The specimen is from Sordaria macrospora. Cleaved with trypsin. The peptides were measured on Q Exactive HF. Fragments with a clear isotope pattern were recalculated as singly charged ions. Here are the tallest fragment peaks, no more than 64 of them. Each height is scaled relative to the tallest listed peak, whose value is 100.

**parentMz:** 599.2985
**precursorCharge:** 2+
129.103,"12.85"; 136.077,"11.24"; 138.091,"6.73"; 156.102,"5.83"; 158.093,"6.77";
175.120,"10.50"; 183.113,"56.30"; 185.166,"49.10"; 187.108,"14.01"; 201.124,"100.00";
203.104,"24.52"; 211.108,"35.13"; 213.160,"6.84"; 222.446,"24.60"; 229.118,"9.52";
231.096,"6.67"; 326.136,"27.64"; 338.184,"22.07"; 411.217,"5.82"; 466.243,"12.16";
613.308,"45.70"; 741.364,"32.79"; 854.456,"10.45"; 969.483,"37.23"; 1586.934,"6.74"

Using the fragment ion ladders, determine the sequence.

From precursor m/z 599.2985 and charge 2+, the neutral mass comes to 1196.582 Da.

y-ion ladder, read starting at the C-terminus, from H2O plus a proton (19.018):
y1 175.120: +156.102 = R
y2 338.184: +163.064 = Y
y3 466.243: +128.059 = Q
y4 613.308: +147.065 = F
y5 741.364: +128.056 = Q
y6 854.456: +113.092 = L/I
y7 969.483: +115.027 = D
Whole peptide (MH+) minus the last y ion: 228.11 = possibly D + L/I, or E + V, or M + P (order not shown)

That gives (228.11 Da)DLQFQYR; these steps do not settle the rest. L is written for L/I.

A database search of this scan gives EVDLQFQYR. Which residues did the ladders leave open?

- EV: calculated 228.111, observed 228.11
Its calculated mass is 1196.583 Da, and the precursor gives 1196.582.

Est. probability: 0.99
Fragment matches: y1 (175.120) | y2 (338.184) | y3 (466.243) | y4 (613.308) | y5 (741.364) | y6 (854.456) | y7 (969.483) | b2 (229.118) | y1-NH3 (158.093) | b2-H2O (211.108) | b3-H2O (326.136) | a2 (201.124) | immonium Y (136.077)